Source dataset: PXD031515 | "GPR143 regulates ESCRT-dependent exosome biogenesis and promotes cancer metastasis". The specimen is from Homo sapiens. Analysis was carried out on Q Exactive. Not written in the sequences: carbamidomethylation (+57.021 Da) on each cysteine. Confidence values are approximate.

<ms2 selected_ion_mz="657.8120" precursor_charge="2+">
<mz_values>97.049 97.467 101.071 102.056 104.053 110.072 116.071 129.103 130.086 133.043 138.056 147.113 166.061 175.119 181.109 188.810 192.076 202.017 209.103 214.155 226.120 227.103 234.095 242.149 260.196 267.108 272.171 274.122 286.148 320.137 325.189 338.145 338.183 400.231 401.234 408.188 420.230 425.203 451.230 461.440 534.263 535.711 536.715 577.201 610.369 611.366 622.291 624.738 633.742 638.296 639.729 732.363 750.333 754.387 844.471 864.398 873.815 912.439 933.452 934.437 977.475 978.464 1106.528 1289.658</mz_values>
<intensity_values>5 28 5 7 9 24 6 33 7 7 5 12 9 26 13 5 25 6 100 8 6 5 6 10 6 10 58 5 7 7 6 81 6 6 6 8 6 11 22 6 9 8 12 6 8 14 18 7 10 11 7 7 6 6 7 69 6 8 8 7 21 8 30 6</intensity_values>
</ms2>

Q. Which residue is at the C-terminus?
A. K, that is, lysine.

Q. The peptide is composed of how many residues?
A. Residue count: 11.

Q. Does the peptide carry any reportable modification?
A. Negative.

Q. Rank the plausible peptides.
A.
- AHELPESMCLK: 99%

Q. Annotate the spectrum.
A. 147.113 is y1+ +K, 260.196 is y2+ +L, 420.230 is y3+ +C, 638.296 is y5+ +SM, 864.398 is y7+ +PE, 977.475 is y8+ +L, 1106.528 is y9+ +E, 622.291 is y10++ +H, 209.103 is b2+ +AH, 338.145 is b3+ +E, 451.230 is b4+ +L, 129.103 is y1-H2O+, 130.086 is y1-NH3+, 320.137 is b3-H2O+, 181.109 is a2+, 227.103 is internal PE, 267.108 is internal HE, 274.122 is internal CL, 102.056 is imm E, 104.053 is imm M, 110.072 is imm H, 133.043 is imm C(cam), 978.464 is y8+ isotope

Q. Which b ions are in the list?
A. b2, b3 and b4.

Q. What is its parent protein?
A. Mucosa-associated lymphoid tissue lymphoma translocation protein 1 (MALT1, Q9UDY8), residues 583 to 593.